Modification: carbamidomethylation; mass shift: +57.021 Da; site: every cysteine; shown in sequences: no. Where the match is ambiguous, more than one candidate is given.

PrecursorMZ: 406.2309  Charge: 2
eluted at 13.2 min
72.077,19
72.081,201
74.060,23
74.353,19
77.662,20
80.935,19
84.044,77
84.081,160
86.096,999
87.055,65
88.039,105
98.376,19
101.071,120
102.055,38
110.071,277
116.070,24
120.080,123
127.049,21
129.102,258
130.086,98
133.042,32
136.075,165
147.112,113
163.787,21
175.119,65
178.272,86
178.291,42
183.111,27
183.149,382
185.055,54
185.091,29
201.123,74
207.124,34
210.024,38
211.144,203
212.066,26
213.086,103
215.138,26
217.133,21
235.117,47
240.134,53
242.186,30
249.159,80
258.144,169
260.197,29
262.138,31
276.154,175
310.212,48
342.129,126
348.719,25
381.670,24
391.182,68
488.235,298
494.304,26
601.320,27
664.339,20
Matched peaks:
147.112	y1
276.154	y2
391.182	y3
488.235	y4
601.320	y5
211.144	b2
129.102	y1-H2O
130.086	y1-NH3
258.144	y2-H2O
183.149	a2
185.091	int. PD-CO
213.086	int. PD
342.129	int. PDE
84.044	imm. E-H2O
84.081	imm. K-NH3
86.096	imm. L/I
88.039	imm. D
102.055	imm. E
Potential peptides:
1. IPLPDEK (confident, 98%)
Modified residues: none; Elemental formula: C37H62N8O12; Share of listed intensity explained: 62%; Cleavages seen: 5 of 6; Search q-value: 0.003; From protein: Transitional endoplasmic reticulum ATPase (VCP, P55072); Location: 645-651; Neutral mass: 810.447 Da; Termini: one end was not made by the enzyme

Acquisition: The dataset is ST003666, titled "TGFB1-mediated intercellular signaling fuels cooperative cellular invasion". The specimen is from Homo sapiens. Experimental condition: material: conditioned medium; strain: follower subpopulation. Protein digestion was performed with trypsin. Fragmentation was carried out by HCD, with Thermo Orbitrap Fusion Lumos Tribrid as the instrument.